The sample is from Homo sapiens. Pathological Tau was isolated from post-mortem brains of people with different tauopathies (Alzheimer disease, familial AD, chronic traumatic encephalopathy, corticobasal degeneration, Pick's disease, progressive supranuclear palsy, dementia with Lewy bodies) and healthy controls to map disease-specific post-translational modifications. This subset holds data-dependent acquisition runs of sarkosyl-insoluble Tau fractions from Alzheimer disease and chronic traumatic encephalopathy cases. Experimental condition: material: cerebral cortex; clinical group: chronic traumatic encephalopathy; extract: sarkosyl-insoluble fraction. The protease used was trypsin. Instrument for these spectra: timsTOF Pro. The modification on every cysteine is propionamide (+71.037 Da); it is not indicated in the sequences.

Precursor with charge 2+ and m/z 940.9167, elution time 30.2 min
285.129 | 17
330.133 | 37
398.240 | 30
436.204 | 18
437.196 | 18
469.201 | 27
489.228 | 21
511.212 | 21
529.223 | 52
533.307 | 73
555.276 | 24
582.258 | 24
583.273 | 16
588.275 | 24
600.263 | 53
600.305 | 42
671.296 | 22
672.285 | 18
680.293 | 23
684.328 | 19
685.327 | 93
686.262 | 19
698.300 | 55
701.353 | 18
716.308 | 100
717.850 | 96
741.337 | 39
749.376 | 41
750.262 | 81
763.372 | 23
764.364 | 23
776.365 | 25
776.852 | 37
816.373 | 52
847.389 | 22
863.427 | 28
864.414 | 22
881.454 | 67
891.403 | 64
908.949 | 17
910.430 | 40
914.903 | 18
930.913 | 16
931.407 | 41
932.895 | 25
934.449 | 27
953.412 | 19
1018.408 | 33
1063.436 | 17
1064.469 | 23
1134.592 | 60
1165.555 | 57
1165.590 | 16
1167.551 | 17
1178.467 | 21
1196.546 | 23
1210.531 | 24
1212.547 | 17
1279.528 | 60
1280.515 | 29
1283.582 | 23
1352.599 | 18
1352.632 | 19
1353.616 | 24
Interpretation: EAEAQAAM[+15.9949]EANSEGSLTR, fairly confident, 90%
Mods: oxidation on M8
Calculated monoisotopic mass: 1879.8218 Da
Backbone bonds with an ion: 8 of 17
Protein: Complexin-1 (CPLX1, O14810)
Peak labels:
285.129 | 17 <n/a>
330.133 | 37 <b3>
398.240 | 30 <n/a>
436.204 | 18 <n/a>
437.196 | 18 <n/a>
469.201 | 27 <n/a>
489.228 | 21 <n/a>
511.212 | 21 <b5-H2O>
529.223 | 52 <b5>
533.307 | 73 <y5>
555.276 | 24 <n/a>
582.258 | 24 <b6-H2O>
583.273 | 16 <n/a>
588.275 | 24 <n/a>
600.263 | 53 <b6>
600.305 | 42 <n/a>
671.296 | 22 <b7>
672.285 | 18 <n/a>
680.293 | 23 <n/a>
684.328 | 19 <n/a>
685.327 | 93 <n/a>
686.262 | 19 <n/a>
698.300 | 55 <n/a>
701.353 | 18 <n/a>
716.308 | 100 <n/a>
717.850 | 96 <n/a>
741.337 | 39 <n/a>
749.376 | 41 <y7>
750.262 | 81 <n/a>
763.372 | 23 <n/a>
764.364 | 23 <n/a>
776.365 | 25 <y15^2+>
776.852 | 37 <n/a>
816.373 | 52 <n/a>
847.389 | 22 <n/a>
863.427 | 28 <y8>
864.414 | 22 <n/a>
881.454 | 67 <n/a>
891.403 | 64 <n/a>
908.949 | 17 <n/a>
910.430 | 40 <n/a>
914.903 | 18 <n/a>
930.913 | 16 <n/a>
931.407 | 41 <n/a>
932.895 | 25 <n/a>
934.449 | 27 <y9>
953.412 | 19 <n/a>
1018.408 | 33 <b10>
1063.436 | 17 <n/a>
1064.469 | 23 <n/a>
1134.592 | 60 <n/a>
1165.555 | 57 <n/a>
1165.590 | 16 <n/a>
1167.551 | 17 <n/a>
1178.467 | 21 <n/a>
1196.546 | 23 <n/a>
1210.531 | 24 <y11>
1212.547 | 17 <n/a>
1279.528 | 60 <n/a>
1280.515 | 29 <n/a>
1283.582 | 23 <n/a>
1352.599 | 18 <y13>
1352.632 | 19 <n/a>
1353.616 | 24 <n/a>